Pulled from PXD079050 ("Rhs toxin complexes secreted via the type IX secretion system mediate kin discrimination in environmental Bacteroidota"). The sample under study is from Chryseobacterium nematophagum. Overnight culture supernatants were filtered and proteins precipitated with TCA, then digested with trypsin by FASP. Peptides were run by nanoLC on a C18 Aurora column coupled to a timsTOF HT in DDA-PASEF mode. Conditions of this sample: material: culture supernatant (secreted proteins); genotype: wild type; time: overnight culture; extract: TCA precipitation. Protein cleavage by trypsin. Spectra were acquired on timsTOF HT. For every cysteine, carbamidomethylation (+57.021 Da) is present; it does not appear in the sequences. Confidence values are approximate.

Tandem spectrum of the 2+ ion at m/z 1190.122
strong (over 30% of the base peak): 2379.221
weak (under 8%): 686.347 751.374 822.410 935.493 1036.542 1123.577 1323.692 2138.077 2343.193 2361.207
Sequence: QLGGSATAGLEASISTLAGSFDAVR
Confidence: probable, 90%
Chemical formula: C101H167N29O37
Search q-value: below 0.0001
Order not fixed by the main ion series: Q1-L2, G3-A8, G9-A12, S13-I14, G19-R25
Identified fragments: 686.347 = b8, 751.374 = y7, 822.410 = y8, 935.493 = y9, 1036.542 = y10, 1123.577 = y11, 1323.692 = y13, 2138.077 = y23, 2379.221 = parent